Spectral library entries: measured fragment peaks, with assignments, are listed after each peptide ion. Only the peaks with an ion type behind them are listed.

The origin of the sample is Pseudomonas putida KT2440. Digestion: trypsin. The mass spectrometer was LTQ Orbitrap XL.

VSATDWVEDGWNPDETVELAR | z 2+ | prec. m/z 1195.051
  1029.519[100] y9
  1630.730[77] y14
  1143.559[61] y10
  1386.665[47] y12
  1501.691[46] y13
  1729.798[39] y15
  660.300[19] b6
  642.284[16] b6-H2O
  1329.639[16] y11
  817.441[12] y7
  359.240[11] y3
  688.394[11] y6
  488.280[11] y4
  175.119[9] y1
  246.156[9] y2
  759.367[7] b7
  474.218[6] b5
  1612.732[3] y14-H2O
  1915.868[3] y16
Estimated confidence: 99%

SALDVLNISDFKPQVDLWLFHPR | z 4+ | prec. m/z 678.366
  942.983[100] y15++
  1407.754[92] y11
  556.300[74] y4
  228.134[53] internal-LN
  272.172[53] y2
  669.382[51] y5
  200.139[43] internal-LN-CO
  1056.543[34] y17++
  855.451[33] y6
  387.186[25] b4
  704.382[20] y11++
  328.188[19] internal-LDV
  187.107[19] internal-DV-CO
  696.348[18] b7-NH3
  409.232[18] y3
  215.102[10] internal-DV
  999.545[8] y16++
Estimated confidence: 90%